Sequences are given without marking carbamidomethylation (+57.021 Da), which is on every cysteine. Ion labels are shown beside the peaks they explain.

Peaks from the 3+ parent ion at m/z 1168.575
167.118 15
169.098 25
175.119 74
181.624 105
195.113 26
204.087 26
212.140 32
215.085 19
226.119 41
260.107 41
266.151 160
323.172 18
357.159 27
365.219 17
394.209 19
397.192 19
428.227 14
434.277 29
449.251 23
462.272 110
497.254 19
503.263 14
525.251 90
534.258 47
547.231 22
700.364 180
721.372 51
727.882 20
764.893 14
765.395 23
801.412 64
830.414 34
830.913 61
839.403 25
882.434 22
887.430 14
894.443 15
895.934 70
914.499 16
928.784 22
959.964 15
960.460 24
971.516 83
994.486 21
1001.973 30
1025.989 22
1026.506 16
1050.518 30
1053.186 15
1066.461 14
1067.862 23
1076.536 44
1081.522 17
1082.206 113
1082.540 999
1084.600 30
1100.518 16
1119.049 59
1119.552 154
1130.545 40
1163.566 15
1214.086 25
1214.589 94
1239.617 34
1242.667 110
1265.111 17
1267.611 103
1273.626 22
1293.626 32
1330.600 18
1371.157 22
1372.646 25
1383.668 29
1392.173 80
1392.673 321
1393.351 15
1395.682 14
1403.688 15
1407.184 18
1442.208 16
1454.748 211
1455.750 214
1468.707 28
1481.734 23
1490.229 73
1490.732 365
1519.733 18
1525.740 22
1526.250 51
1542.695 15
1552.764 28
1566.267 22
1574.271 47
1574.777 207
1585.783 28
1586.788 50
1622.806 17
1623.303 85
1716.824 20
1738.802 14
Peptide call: none found
Neutral mass: 3502.703 Da

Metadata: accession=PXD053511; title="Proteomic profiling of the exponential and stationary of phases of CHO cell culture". Species of origin: Cricetulus griseus. Recorded for this sample: strain: CHO-K1GS (non-antibody producing); material: cell pellet; medium: CD FortiCHO with 4 mM L-glutamine; treatment: cycloheximide before harvest; dose: 100 µg/ml for 5 min; time: 96 h (exponential phase). Proteolysis was carried out with trypsin. Acquired on Orbitrap Eclipse with HCD.